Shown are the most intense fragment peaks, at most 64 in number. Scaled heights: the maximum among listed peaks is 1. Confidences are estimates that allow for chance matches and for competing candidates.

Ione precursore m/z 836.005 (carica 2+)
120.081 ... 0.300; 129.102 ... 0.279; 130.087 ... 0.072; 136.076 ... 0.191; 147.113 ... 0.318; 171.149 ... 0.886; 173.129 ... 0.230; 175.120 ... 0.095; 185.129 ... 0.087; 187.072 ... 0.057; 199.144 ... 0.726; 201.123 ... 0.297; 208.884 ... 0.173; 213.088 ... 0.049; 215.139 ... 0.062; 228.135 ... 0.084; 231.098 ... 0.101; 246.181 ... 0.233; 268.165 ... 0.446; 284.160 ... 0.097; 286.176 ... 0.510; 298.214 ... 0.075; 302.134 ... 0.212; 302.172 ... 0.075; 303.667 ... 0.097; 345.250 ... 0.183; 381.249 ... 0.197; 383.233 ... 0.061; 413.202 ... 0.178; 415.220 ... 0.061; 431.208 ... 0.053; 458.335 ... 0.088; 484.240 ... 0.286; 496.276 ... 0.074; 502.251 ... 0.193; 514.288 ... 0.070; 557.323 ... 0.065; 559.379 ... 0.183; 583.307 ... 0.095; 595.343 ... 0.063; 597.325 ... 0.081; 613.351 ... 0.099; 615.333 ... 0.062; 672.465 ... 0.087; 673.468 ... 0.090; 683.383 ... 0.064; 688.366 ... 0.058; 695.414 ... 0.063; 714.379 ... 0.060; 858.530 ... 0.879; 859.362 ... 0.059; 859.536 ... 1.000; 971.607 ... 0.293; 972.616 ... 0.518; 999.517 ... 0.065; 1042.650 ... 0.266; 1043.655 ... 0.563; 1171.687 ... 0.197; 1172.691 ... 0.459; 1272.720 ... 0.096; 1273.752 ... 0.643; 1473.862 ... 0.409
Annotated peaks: [(129.102, "y1-H2O"), (130.087, "y1-NH3"), (147.113, "y1"), (171.149, "a2"), (173.129, "int(SL-CO)"), (185.129, "int(AI)"), (187.072, "int(GE)"), (199.144, "b2"), (201.123, "int(SL)"), (213.088, "int(TE-H2O)"), (215.139, "int(LT)"), (231.098, "int(TE)"), (246.181, "y2"), (268.165, "b3-H2O"), (284.160, "int(SLT-H2O)"), (286.176, "b3"), (302.134, "int(TEA)"), (302.172, "int(SLT)"), (345.250, "y3"), (381.249, "b4-H2O"), (415.220, "int(LTEA)"), (458.335, "y4"), (559.379, "y5"), (672.465, "y6"), (858.530, "y8"), (971.607, "y9"), (1042.650, "y10"), (1171.687, "y11")]
Leading candidate: VVSLTEAIGELTLVVK
How sure: confident
Next best: none found
Modified residues: none | Elemental formula: C76H135N17O24 | Matched intensity: 52% | Bond coverage: 12 of 15 | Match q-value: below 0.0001 | Stretches of unproven order: L4-T5, G9-E10

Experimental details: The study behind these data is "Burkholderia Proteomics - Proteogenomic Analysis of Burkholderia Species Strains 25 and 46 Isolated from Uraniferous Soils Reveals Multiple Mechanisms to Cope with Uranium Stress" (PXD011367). The sample is from Burkholderia sp. H5.7(2011). Sample conditions: strain: SRS-46; genome: SAMN08567954; material: cells; treatment: uranyl nitrate; dose: 1000 µM uranium; time: 1 day; medium: 4 M medium with 0.04% yeast extract. The protease here was trypsin. Acquisition was done on Q Exactive.